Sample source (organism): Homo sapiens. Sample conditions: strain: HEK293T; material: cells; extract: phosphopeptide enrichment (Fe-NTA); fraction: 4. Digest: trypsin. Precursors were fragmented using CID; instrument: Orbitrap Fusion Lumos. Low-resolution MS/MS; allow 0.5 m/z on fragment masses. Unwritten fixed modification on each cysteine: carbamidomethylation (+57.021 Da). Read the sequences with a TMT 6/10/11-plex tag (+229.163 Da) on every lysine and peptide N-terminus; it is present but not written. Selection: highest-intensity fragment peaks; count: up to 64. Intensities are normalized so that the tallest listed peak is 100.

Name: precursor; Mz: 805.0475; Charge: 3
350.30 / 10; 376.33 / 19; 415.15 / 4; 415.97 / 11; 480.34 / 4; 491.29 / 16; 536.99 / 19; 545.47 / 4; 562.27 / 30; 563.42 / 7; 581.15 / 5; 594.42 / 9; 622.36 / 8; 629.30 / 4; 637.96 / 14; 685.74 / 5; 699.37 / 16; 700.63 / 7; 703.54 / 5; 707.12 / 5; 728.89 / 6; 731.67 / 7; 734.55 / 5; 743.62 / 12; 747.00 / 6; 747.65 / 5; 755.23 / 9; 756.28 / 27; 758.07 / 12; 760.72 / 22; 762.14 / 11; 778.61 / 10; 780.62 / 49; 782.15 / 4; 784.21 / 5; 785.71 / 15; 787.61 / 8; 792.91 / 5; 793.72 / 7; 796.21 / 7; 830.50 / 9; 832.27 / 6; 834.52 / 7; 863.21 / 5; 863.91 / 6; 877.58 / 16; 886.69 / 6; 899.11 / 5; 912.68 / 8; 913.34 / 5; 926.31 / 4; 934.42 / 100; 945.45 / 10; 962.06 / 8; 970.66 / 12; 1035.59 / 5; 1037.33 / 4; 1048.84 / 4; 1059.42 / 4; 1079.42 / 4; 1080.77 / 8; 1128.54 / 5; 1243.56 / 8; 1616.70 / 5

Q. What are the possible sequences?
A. VETSEGLNS[Phospho]DLEMHADK
Reliability: high

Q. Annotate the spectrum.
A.
y1 376.33
y2 491.29
y3 562.27
y4 699.37
y4++ 350.30
y5 830.50
y5++ 415.97
y6++ 480.34
y7++ 536.99
y8++ 594.42
b6 832.27
b7 945.45
b8 1059.42
b14++ 926.31
b15++ 962.06
y10-H3PO4++ 685.74
b9-H3PO4 1128.54
b10-H3PO4 1243.56
b10-H3PO4++ 622.36
b12-H3PO4++ 743.62
b13-H3PO4 1616.70
b14-H3PO4++ 877.58
b16-H3PO4++ 970.66
y3 isotope 563.42

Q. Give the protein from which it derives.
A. Centromere protein F (CENPF, P49454), residues 1860 to 1876.

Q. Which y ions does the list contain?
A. y1, y2, y3, y4, y5, y6, y7 and y8.

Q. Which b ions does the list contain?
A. b6, b7, b8, b14 and b15.

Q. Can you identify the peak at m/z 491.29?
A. The annotation at m/z 491.29 is y2, which stands for the last 2 residues (DK), charge 1+.